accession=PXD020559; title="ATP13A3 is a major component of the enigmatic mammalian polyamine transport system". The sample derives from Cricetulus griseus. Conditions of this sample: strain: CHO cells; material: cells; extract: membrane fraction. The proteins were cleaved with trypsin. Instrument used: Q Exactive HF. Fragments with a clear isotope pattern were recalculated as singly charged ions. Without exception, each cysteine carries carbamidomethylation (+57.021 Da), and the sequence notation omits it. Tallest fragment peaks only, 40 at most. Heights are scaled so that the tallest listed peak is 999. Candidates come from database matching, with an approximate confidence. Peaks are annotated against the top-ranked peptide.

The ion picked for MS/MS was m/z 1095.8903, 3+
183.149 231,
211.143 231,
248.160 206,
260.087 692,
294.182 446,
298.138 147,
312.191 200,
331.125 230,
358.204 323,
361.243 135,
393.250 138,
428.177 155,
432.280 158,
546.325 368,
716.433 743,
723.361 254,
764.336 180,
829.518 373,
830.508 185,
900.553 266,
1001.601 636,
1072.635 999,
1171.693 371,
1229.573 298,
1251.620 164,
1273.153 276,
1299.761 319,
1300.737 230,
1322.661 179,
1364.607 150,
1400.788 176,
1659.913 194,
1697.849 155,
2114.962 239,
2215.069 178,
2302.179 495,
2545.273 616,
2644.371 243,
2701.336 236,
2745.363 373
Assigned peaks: 248.160: y2, 361.243: y3, 432.280: y4, 546.325: y5, 716.433: y7, 829.518: y8, 900.553: y9, 1001.601: y10, 1072.635: y11, 1171.693: y12, 1299.761: y14, 1400.788: y15, 1659.913: y18, 2545.273: y26, 1273.153: y26^2, 2644.371: y27, 1322.661: y27^2, 2745.363: y28, 260.087: b3, 331.125: b4, 428.177: b5, 1364.607: b14, 2114.962: b22, 723.361: b8-H2O, 183.149: internal-PL-CO, 211.143: internal-PL, 294.182: internal-PLT-H2O, 312.191: internal-PLT
Ranked matches:
  SGDAPLTVNELGTAYVSATTGAVATALGLNALTK with a calcium ion in place of two protons (+37.947 Da) (unlocalised) [fairly high, 90%]
Precursor neutral mass: 3284.649 Da